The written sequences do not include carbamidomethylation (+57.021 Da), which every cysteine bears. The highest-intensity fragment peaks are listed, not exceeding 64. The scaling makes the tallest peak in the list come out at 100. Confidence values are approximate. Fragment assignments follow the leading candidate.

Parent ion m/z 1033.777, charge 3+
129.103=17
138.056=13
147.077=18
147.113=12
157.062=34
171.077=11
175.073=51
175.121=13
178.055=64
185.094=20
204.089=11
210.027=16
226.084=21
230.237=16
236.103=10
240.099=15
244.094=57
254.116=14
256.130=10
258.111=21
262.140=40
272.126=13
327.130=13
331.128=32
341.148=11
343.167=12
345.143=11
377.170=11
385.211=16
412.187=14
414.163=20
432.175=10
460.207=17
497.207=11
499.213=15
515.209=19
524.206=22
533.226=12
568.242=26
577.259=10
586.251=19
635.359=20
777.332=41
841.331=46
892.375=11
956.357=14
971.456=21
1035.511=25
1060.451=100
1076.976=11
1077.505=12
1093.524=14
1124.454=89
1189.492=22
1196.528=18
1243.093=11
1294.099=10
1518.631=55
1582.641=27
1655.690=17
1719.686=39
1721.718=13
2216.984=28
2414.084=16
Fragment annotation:
147.113	y1 +K
262.140	y2 +D
377.170	y3 +D
524.206	y4 +M[+15.9949]
327.130	y5^2+ +E
841.331	y7 +ST
956.357	y8 +D
1124.454	y10 +PA
1582.641	y15
1719.686	y16 +H
1060.451	y20^2+
2216.984	y21 +P
175.073	b2 +SS
129.103	y1-H2O
460.207	y4-CH4SO
777.332	y7-CH4SO
1189.492	y11-CH4SO
1518.631	y15-CH4SO
1655.690	y16-CH4SO
2414.084	y24-CH4SO
157.062	b2-H2O
244.094	b3-H2O
331.128	b4-H2O
432.175	b5-H2O
533.226	b6-H2O
147.077	a2
185.094	int SP
254.116	int SSP-H2O
272.126	int SSP
385.211	int PSTV
635.359	int PSTVIH
Possible sequences:
- SSSSTTASSSPSTVIHGANSEPADSTEM[+15.9949]DDK: fairly confident, 90%
Matched intensity: 63%
Protein match: MAP kinase-activating death domain protein (MADD, Q8WXG6)
Protein's organism: Homo sapiens
Observed mass: 3098.309 Da
Stretches of unproven order: S3-S10, S12-I15, G17-E21, P22-A23, S25-T26

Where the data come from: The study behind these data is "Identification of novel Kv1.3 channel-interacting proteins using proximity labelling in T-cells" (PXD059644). The origin of the sample is Homo sapiens. Recorded for this sample: strain: Jurkat clone E6-1; material: cells; medium: RPMI-1640 with 10% FBS. The digest was prepared with trypsin. For these measurements the instrument was Q Exactive. Peaks come from MaxQuant's processed lists, in which most multiply charged fragments are given as 1+.